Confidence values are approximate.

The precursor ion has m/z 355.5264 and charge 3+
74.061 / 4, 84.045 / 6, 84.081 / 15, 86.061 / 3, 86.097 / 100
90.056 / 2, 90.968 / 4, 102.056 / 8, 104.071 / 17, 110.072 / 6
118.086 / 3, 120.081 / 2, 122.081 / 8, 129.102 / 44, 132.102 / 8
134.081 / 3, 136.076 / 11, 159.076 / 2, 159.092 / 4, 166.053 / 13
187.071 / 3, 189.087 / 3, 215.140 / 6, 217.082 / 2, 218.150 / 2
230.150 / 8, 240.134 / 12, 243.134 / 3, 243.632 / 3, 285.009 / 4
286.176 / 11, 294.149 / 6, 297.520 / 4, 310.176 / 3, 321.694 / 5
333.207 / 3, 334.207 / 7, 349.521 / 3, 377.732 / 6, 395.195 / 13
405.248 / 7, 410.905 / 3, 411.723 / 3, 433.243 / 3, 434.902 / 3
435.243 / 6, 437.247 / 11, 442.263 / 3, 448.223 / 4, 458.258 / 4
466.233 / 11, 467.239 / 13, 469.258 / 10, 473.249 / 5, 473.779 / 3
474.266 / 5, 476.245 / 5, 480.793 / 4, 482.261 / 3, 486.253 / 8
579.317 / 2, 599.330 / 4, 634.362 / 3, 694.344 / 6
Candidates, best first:
1. LEKDIATKM[Oxidation] 99%
PTMs: oxidation on M9; Elemental formula: C45H81N11O16S; Monoisotopic mass: 1063.5583 Da; Precursor error: -0.9 ppm; Intensity explained: 51%; Protein: GATOR2 complex protein MIOS (MIOS, Q9NXC5); Residues: 386-394; Protein's organism: Homo sapiens; Order not fixed by the main ion series: none
Peak labels:
74.061 / 4 immonium T, 84.045 / 6 immonium E-H2O, 84.081 / 15 immonium K-NH3, 86.061 / 3 n/a, 86.097 / 100 immonium L/I
90.056 / 2 n/a, 90.968 / 4 n/a, 102.056 / 8 immonium E, 104.071 / 17 n/a, 110.072 / 6 n/a
118.086 / 3 n/a, 120.081 / 2 n/a, 122.081 / 8 n/a, 129.102 / 44 n/a, 132.102 / 8 n/a
134.081 / 3 n/a, 136.076 / 11 n/a, 159.076 / 2 n/a, 159.092 / 4 n/a, 166.053 / 13 y(1)
187.071 / 3 n/a, 189.087 / 3 n/a, 215.140 / 6 a(2), 217.082 / 2 n/a, 218.150 / 2 n/a
230.150 / 8 y(2)-CH4SO, 240.134 / 12 n/a, 243.134 / 3 b(2), 243.632 / 3 b(4)++, 285.009 / 4 n/a
286.176 / 11 internal IAT, 294.149 / 6 y(2), 297.520 / 4 n/a, 310.176 / 3 n/a, 321.694 / 5 n/a
333.207 / 3 n/a, 334.207 / 7 n/a, 349.521 / 3 p-H2O+++, 377.732 / 6 n/a, 395.195 / 13 y(3)
405.248 / 7 n/a, 410.905 / 3 n/a, 411.723 / 3 y(7)++, 433.243 / 3 n/a, 434.902 / 3 n/a
435.243 / 6 n/a, 437.247 / 11 n/a, 442.263 / 3 n/a, 448.223 / 4 y(4)-H2O, 458.258 / 4 a(4)
466.233 / 11 y(4), 467.239 / 13 y(8)-H2O++, 469.258 / 10 n/a, 473.249 / 5 n/a, 473.779 / 3 n/a
474.266 / 5 n/a, 476.245 / 5 y(8)++, 480.793 / 4 n/a, 482.261 / 3 n/a, 486.253 / 8 b(4)
579.317 / 2 y(5), 599.330 / 4 n/a, 634.362 / 3 n/a, 694.344 / 6 y(6)

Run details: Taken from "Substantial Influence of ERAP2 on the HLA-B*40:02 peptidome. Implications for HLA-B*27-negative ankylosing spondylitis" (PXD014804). The sample is from Homo sapiens. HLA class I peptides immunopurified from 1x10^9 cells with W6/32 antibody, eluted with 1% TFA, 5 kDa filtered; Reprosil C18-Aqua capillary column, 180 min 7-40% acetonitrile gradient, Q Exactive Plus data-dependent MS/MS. Experimental condition: strain: HMy2.C1R transfected with HLA-B*40:02; material: B lymphoblastoid cells; extract: HLA class I-bound peptides (W6/32 immunoaffinity, acid elution). The experiment did not involve protease digestion of the sample. These are HCD spectra.